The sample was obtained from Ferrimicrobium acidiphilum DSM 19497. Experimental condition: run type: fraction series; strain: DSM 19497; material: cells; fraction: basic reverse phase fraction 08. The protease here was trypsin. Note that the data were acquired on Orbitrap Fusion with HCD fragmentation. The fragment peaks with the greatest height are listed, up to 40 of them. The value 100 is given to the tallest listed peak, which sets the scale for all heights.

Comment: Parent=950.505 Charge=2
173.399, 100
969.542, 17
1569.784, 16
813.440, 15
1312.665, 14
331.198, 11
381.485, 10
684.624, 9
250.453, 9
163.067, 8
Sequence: LRLESVDGVVDEGSIQAL (0.60); something unlisted (0.40)
Explained peaks: y_3 331.198, b_7 813.440, b_9 969.542, b_12 1312.665, b_15 1569.784